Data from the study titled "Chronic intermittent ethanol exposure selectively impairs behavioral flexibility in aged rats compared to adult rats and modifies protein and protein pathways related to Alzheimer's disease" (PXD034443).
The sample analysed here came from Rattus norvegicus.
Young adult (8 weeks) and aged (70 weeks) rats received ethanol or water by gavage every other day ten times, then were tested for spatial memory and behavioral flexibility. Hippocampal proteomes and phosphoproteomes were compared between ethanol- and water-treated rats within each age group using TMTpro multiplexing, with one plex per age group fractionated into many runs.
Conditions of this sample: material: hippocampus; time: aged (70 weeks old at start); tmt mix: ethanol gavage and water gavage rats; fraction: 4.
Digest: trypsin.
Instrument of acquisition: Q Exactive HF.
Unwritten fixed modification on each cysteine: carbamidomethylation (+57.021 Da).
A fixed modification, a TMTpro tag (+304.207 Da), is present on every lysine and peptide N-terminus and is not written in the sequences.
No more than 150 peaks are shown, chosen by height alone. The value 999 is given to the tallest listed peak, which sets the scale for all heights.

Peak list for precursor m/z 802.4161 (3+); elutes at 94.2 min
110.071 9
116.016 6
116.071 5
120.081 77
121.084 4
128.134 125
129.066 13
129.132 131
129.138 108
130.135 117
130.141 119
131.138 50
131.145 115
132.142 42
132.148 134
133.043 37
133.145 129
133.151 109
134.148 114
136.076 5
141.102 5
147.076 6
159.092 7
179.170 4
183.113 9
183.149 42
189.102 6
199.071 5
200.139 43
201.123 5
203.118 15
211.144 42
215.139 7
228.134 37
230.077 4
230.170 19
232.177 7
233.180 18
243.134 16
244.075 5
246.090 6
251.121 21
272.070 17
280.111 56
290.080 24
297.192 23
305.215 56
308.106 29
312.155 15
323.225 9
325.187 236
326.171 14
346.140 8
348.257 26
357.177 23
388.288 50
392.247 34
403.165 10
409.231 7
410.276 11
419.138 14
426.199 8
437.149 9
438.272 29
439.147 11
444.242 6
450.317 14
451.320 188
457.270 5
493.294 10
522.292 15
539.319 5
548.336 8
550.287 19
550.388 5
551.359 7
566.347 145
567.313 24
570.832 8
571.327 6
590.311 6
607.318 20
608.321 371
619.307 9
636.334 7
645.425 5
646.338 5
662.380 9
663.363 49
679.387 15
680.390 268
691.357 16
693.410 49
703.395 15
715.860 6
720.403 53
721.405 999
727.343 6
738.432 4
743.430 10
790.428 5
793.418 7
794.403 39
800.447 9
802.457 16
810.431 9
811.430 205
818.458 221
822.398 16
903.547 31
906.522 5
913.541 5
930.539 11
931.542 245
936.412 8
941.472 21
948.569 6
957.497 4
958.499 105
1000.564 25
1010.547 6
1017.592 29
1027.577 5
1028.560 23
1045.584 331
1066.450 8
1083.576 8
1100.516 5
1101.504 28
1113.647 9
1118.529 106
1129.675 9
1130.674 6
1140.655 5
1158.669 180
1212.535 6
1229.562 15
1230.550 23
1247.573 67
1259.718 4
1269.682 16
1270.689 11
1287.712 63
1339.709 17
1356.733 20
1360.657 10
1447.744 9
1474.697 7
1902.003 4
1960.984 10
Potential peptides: {"STDLPLNIECFMNDK": "99%"}
Modified residues: only the fixed ones
Chemical formula: C92[13C]14H171N21[15N]4O33S2
Monoisotopic mass: 2404.2264 Da
Share of listed intensity explained: 88%
Backbone bonds with an ion: 14 of 14
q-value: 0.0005
Measured neutral mass: 2404.226 Da
Cleavage: one end was not made by the enzyme
Fragment matches:
* 721.405 = b4
* 608.321 = b3
* 1045.584 = b7
* 680.390 = y3
* 931.542 = b6
* 325.187 = internal-PLN
* 818.458 = b5
* 811.430 = y4
* 451.320 = y1
* 1158.669 = b8
* 566.347 = y2
* 132.148 = tag reporter
* 129.132 = tag reporter
* 133.145 = tag reporter
* 128.134 = tag reporter
* 130.141 = tag reporter
* 130.135 = tag reporter
* 131.145 = tag reporter
* 134.148 = tag reporter
* 133.151 = tag reporter
* 129.138 = tag reporter
* 1118.529 = y6
* 958.499 = y5
* 120.081 = imm(F)
* 1247.573 = y7
* 1287.712 = b9
* 305.215 = tag ion
* 280.111 = internal-CF-CO
* 131.138 = tag reporter
* 663.363 = y3-NH3
* 693.410 = a4
* 200.139 = internal-LN-CO
* 132.142 = tag reporter
* 183.149 = internal-LP-CO
* 211.144 = internal-LP
* 228.134 = internal-LN
* 133.043 = imm(C(cam))
* 392.247 = b1
* 903.547 = a6
* 438.272 = internal-LPLN
* 1017.592 = a7
* 308.106 = internal-CF
* 1101.504 = y6-NH3
* 567.313 = internal-PLNIE
* 290.080 = internal-EC
* 1230.550 = y7-NH3
* 1028.560 = b7-NH3
* 357.177 = internal-NIE
* 941.472 = y5-NH3
* 272.070 = internal-EC-H2O
* 243.134 = internal-IE
* 1229.562 = y7-H2O
* 703.395 = b4-H2O
* 419.138 = internal-ECF-H2O
* 326.171 = internal-DLP
* 439.147 = internal-CFM
* 403.165 = internal-IEC
* 1360.657 = y8
* 493.294 = b2
* 1447.744 = b10
* 437.149 = internal-ECF
* 662.380 = y3-H2O
* 800.447 = b5-H2O
* 548.336 = y2-H2O
* 1474.697 = y9
* 215.139 = internal-IE-CO
* 793.418 = y4-H2O
* 727.343 = internal-PLNIEC
* 246.090 = internal-MN
* 1130.674 = a8
* 590.311 = b3-H2O
* 1140.655 = b8-H2O
* 1027.577 = b7-H2O
* 1100.516 = y6-H2O
* 1259.718 = a9
* 121.084 = imm(F)+i
* 230.077 = internal-ND